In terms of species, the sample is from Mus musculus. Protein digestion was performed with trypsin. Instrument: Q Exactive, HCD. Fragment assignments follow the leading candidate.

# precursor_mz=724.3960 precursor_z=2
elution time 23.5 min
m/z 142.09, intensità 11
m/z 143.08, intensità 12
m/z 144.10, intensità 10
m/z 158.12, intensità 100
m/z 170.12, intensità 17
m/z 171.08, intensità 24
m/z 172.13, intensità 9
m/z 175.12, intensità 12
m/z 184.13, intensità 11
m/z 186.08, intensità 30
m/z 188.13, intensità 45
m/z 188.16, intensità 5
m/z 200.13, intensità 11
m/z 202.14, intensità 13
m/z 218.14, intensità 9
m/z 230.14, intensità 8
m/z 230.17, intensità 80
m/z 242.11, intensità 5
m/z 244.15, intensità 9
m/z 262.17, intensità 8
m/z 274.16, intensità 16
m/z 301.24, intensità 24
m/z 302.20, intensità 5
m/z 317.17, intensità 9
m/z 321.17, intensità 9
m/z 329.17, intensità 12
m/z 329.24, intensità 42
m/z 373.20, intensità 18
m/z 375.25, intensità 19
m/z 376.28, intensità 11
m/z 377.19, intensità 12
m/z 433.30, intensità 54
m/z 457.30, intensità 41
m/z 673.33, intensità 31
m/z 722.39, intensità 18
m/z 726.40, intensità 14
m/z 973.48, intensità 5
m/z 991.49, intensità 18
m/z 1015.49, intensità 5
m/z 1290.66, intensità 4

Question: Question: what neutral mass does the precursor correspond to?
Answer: Using (m/z − 1.00728) × 2, the mass is 1446.777 Da.

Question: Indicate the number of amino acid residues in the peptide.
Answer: A total of 10 residues.

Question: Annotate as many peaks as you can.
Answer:
- 230.17: tag ion
- 301.24: a1
- 329.24: b1
- 376.28: y1
- 433.30: y2
- 457.30: b2
- 722.39: y5
- 726.40: b5
- 973.48: y8-H2O
- 991.49: y8
- 1015.49: b8

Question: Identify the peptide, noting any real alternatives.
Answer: (+229.16)-VQPGDSSDGK(+229.16)
How sure: very strong, 99%

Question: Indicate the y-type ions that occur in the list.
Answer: y1, y2, y5 and y8.

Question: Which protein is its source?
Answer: Biorientation of chromosomes in cell division protein 1-like 1 (Bod1l, E9Q6J5), residues 451 to 460.

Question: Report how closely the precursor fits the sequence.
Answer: The calculated m/z equals 724.3933; accordingly, the error equals +3.7 ppm.